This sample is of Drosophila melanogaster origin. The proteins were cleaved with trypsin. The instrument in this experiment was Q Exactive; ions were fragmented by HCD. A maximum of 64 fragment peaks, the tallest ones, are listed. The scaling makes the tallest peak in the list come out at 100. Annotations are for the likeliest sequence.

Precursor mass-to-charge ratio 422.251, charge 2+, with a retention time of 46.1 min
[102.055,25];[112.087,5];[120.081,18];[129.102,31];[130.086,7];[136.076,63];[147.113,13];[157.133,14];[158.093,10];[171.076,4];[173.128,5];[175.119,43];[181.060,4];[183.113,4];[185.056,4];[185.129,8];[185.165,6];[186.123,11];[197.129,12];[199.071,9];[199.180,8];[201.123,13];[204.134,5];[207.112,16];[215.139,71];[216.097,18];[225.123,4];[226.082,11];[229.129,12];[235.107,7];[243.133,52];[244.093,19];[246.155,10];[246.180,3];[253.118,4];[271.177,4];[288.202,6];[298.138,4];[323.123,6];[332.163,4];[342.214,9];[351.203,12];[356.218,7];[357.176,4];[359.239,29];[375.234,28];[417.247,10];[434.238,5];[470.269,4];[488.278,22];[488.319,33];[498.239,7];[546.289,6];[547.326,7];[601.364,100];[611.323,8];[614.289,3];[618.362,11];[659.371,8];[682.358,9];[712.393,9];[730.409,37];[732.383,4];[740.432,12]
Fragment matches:
175.119 → y1
246.155 → y2
359.239 → y3
488.278 → y4
601.364 → y5
730.409 → y6
243.133 → b2
356.218 → b3
158.093 → y1-NH3
229.129 → y2-NH3
342.214 → y3-NH3
470.269 → y4-H2O
712.393 → y6-H2O
225.123 → b2-H2O
215.139 → a2
157.133 → internal-LA-CO
185.129 → internal-LA
102.055 → immonium E
112.087 → immonium R-NH3
What it could be:
1. LEIELAR (almost certain)
Chemical formula: C37H66N10O12
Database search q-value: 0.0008
From protein: Kinesin heavy chain (Khc, P17210)
Position in protein: 369-375